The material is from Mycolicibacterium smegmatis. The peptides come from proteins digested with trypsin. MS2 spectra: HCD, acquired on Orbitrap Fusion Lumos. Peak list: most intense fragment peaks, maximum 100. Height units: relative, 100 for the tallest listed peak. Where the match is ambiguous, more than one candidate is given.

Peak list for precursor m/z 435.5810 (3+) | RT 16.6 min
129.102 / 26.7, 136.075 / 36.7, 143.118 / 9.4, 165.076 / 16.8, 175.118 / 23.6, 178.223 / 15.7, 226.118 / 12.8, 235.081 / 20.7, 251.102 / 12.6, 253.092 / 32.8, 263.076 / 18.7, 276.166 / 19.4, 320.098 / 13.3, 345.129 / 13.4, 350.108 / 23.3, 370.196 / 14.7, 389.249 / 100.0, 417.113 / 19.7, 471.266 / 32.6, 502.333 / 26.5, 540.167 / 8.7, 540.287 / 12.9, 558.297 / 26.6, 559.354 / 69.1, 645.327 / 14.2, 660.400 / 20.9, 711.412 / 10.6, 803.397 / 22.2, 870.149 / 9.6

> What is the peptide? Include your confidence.
SRINSSTGIITR (confidence 99%)

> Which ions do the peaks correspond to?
{"389.249": "y3", "559.354": "y5", "471.266": "b4", "558.297": "b5", "502.333": "y4", "175.118": "y1", "803.397": "b8", "660.400": "y6", "276.166": "y2", "645.327": "b6", "540.287": "b5-H2O"}

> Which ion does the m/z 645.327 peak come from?
m/z 645.327 represents b6, namely the first 6 residues (SRINSS), charge 1+.

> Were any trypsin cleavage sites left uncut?
Uncut after R2; total 1.